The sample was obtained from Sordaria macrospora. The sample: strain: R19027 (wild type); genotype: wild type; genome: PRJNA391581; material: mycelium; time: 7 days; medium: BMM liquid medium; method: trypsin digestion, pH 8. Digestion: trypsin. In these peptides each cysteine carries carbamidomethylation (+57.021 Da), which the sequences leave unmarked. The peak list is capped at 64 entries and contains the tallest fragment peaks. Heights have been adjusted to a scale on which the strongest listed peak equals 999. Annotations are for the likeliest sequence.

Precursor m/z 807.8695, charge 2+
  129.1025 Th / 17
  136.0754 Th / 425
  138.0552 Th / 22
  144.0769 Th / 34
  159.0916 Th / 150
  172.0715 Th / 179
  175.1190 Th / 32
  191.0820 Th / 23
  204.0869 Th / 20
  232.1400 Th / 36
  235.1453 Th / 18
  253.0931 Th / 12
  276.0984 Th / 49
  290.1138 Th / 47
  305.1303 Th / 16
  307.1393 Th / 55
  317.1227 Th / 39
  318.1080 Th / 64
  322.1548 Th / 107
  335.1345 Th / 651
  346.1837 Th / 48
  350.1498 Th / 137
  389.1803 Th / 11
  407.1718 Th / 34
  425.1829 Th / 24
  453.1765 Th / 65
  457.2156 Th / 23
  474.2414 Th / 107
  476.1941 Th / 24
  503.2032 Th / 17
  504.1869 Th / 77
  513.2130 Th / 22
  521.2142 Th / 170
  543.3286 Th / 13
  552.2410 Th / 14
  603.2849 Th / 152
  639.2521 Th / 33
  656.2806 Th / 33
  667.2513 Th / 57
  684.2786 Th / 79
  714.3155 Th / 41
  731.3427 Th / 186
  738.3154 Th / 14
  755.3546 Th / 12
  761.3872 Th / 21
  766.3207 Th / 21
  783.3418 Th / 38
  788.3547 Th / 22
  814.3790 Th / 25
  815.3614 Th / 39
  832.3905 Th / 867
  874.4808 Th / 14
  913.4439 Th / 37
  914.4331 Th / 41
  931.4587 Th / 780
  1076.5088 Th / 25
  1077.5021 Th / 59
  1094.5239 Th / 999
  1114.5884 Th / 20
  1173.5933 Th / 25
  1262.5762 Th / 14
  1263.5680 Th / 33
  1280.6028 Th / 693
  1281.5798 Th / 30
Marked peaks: y1 at 175.1190; y2 at 232.1400; y3 at 346.1837; y4 at 474.2414; y5 at 603.2849; y6 at 731.3427; y7 at 832.3905; y8 at 931.4587; y9 at 1094.5239; y10 at 1280.6028; b2 at 172.0715; b3 at 335.1345; b4 at 521.2142; b5 at 684.2786; b6 at 783.3418; y4-NH3 at 457.2156; y6-NH3 at 714.3155; y7-H2O at 814.3790; y7-NH3 at 815.3614; y8-H2O at 913.4439; y8-NH3 at 914.4331; y9-H2O at 1076.5088; y9-NH3 at 1077.5021; y10-NH3 at 1263.5680; b3-H2O at 317.1227; b3-NH3 at 318.1080; b4-H2O at 503.2032; b4-NH3 at 504.1869; b5-NH3 at 667.2513; b6-NH3 at 766.3207; a2 at 144.0769; a3 at 307.1393; a5 at 656.2806; a6 at 755.3546; internal YW-CO at 322.1548; internal YW at 350.1498; internal GYW at 407.1718; internal YWY at 513.2130; imm. Y at 136.0754; imm. W at 159.0916
Leading candidate: NGYWYVTQEQNGR
Est. probability: 99%
Mods: none | Calculated monoisotopic mass: 1613.7223 Da | Backbone bonds with an ion: 11 of 12 | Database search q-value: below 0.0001 | Protein: AAR2 protein (SMACR_02118, A0A8S8ZG97) | Position in protein: 78-90 | Species: Sordaria macrospora | Precursor neutral mass: 1613.724 Da | Residues the ladder does not order: N1-G2